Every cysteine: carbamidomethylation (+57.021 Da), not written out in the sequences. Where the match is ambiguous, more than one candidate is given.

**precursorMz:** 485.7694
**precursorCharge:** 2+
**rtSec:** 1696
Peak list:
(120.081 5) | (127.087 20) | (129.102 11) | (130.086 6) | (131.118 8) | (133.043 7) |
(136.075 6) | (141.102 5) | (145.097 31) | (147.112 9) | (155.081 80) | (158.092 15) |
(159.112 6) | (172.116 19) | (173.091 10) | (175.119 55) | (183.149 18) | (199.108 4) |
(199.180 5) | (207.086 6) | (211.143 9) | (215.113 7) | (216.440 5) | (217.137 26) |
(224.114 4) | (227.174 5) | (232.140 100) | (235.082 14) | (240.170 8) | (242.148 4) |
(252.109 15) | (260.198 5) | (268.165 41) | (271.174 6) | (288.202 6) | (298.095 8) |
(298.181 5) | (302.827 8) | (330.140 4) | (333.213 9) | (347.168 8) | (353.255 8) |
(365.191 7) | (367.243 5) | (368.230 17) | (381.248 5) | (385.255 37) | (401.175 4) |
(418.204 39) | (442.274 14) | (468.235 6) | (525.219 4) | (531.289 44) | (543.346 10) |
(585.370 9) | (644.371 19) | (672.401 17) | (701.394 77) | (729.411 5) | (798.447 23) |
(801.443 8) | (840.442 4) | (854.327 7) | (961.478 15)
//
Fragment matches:
232.140,y2
155.081,b2-18
701.394,y7
175.119,y1
531.289,y5
268.165,internal-PGL
418.204,y4
145.097,a2
798.447,y8
644.371,y6
158.092,y1-17
173.091,b2
347.168,y3
215.113,y2-17
199.180,internal-LI-28
381.248,internal-PGLI
227.174,internal-LI
401.175,y4-17
242.148,a3
330.140,y3-17
Candidate sequences:
* TAPGLIADGR 99%
Molecular formula: C41H71N13O14; Precursor mass error: -0.1 ppm; Share of listed intensity explained: 57%; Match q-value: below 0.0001; Organism: Proteus mirabilis; Precursor neutral mass: 969.524 Da
Likely also present: MLNHCESVTPLR/3 at m/z 486.24, with y2 288.202, y3 385.255, y5 585.370, y6 672.401, y7 801.443, y8 961.478

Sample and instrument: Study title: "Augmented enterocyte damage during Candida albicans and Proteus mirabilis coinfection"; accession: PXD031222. Species in the dataset: Candida albicans and Proteus mirabilis HI4320. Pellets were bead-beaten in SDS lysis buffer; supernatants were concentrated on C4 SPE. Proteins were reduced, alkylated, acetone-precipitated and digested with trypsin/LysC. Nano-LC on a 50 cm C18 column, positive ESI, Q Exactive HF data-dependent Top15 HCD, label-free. Experimental condition: strain: HI4320; medium: KBM cell culture medium; treatment: none (unconditioned medium); time: 5 h. Proteins were subjected to digestion with trypsin. Tandem mass spectra were obtained on Q Exactive HF.